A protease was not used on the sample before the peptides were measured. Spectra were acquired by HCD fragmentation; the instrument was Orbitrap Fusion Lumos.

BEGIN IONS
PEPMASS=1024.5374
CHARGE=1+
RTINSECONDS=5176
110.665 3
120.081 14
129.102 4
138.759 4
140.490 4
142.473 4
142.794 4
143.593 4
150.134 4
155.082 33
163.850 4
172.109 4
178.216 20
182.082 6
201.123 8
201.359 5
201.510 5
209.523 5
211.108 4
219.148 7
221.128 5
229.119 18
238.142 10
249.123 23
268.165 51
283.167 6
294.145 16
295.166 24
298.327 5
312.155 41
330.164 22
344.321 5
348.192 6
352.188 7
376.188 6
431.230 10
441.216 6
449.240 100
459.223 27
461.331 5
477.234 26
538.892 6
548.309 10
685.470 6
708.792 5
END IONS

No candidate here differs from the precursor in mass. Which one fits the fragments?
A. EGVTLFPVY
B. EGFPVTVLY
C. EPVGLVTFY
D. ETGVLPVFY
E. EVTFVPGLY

Result: E, EVTFVPGLY. Matched b and y fragment ions: 1 for A, 2 for B, 1 for C, 1 for D and 8 for E.

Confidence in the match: 99%
Peaks accounted for: y1 182.08; y2 295.17; y3 352.19; y4 449.24; y5 548.31; b2 229.12; b3 330.16; b4 477.23; y4-18 431.23; b4-18 459.22; a2 201.12; int PG 155.08; int TF-28 221.13; int TF 249.12; int PGL 268.17; int VTF 348.19; immonium F 120.08